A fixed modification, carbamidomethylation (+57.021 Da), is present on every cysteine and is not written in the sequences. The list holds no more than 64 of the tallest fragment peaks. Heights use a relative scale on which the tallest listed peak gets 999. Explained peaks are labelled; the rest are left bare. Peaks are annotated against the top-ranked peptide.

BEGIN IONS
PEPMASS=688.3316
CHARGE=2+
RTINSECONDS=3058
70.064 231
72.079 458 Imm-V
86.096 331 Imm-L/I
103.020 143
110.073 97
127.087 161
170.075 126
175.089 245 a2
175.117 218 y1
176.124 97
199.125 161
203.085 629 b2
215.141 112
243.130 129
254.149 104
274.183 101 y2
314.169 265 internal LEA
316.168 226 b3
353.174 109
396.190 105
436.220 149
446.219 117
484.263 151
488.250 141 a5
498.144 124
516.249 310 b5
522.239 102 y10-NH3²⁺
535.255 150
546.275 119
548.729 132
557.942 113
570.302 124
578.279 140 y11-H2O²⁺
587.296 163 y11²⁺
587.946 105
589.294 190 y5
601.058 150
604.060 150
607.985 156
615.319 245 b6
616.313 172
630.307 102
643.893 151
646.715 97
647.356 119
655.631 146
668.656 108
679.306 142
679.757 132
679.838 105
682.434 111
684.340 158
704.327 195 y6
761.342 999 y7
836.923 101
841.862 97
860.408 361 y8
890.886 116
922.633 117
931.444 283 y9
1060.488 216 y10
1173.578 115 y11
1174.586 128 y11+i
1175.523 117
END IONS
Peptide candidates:
1) AMLEAVGDADEVR (very strong)
PTMs: none; Chemical formula: C56H94N16O22S; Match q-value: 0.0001; Source protein: Aminopeptidase (ampS, I3R1R8); Protein positions: 135-147; Species: Haloferax mediterranei; Order not shown by the fragments: A1-M2, A9-E11

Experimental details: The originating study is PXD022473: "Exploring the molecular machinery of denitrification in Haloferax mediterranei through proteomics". Sample: Haloferax mediterranei ATCC 33500. Experimental condition: strain: R-4 (ATCC 33500); material: membrane fraction (detergent micelles); genotype: wild type; treatment: anaerobic with 50 mM nitrate (denitrifying); time: 6 days anaerobic incubation; medium: 20% salt water with 0.5% yeast extract; extract: Triton X-100 solubilised membrane proteins; method: reversed-phase peptide LC, positive ESI QTOF, Auto MS/MS. The digesting enzyme was trypsin. Tandem mass spectra were obtained by CID.